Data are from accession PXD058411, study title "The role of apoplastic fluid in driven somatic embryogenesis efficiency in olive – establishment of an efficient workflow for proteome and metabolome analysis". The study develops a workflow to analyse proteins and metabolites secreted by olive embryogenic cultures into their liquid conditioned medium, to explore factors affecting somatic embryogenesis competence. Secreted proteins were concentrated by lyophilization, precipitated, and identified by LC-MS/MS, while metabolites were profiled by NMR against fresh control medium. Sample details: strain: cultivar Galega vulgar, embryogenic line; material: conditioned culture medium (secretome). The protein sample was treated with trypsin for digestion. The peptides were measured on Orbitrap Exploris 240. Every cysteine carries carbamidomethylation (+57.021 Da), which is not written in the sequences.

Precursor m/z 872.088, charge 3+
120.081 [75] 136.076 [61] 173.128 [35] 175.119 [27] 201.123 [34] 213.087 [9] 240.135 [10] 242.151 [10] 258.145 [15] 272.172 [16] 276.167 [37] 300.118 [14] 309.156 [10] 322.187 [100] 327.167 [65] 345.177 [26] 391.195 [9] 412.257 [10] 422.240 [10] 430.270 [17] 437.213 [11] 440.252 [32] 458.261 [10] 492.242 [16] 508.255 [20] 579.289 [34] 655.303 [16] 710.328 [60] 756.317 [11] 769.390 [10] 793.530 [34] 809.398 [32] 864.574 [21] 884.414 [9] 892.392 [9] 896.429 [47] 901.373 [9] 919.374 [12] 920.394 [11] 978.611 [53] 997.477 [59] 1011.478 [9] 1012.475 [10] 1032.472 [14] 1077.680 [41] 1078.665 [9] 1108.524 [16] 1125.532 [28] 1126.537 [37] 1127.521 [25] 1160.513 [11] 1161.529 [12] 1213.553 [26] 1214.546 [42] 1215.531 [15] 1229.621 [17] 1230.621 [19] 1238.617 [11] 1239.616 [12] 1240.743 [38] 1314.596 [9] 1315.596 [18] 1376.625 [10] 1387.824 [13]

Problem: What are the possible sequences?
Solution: SLGSIPDSPTGSGGYLQTSVMAADFR
Match confidence: 99%

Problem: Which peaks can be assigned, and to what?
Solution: 175.119 [y1]; 322.187 [y2]; 437.213 [y3]; 508.255 [y4]; 579.289 [y5]; 710.328 [y6]; 809.398 [y7]; 896.429 [y8]; 997.477 [y9]; 1125.532 [y10]; 1238.617 [y11]; 201.123 [b2]; 258.145 [b3]; 345.177 [b4]; 458.261 [b5]; 1376.625 [b15]; 1126.537 [y22-H2O++]; 240.135 [b3-H2O]; 327.167 [b4-H2O]; 440.252 [b5-H2O]; 173.128 [a2]; 213.087 [internal-PD]; 242.151 [internal-LQ]; 300.118 [internal-PDS]; 391.195 [internal-GGYL]; 120.081 [imm(F)]; 136.076 [imm(Y)]; 1239.616 [y11 isotope]

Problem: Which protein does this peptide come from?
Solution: L-ascorbate oxidase homolog (OLEA9_A064167, A0A8S0QN07), residues 390 to 415.